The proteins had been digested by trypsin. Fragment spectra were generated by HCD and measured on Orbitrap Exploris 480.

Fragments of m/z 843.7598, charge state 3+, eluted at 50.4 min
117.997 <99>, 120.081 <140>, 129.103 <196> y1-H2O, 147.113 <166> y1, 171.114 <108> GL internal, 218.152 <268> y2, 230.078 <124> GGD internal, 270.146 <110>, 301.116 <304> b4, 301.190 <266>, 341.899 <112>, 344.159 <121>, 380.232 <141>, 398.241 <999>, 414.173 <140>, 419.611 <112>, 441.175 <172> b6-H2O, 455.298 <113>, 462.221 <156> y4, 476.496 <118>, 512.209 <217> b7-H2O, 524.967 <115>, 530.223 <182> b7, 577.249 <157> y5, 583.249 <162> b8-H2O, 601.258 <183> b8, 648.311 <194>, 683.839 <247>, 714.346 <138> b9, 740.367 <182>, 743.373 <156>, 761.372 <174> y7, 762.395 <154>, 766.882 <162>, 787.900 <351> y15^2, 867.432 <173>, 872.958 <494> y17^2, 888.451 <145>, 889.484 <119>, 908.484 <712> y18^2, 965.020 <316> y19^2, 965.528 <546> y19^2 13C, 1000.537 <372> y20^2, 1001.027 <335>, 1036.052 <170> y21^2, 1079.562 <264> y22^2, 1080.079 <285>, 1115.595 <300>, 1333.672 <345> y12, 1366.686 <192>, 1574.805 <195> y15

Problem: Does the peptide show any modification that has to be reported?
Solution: No, none to report.

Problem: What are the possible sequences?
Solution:
#1 AGGDASAALAGLGALSDEIKALDEDAK: high, 90%

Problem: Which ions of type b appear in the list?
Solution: b4, b7, b8 and b9.

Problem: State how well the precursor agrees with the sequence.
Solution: With a calculated m/z of 843.7608, the error comes to -1.2 ppm.

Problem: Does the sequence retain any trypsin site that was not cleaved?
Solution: The number of missed sites is 1: after K20.

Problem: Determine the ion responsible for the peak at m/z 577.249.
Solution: The ion y5 gives the peak at m/z 577.249; it corresponds to the last 5 residues (DEDAK), charge 1+.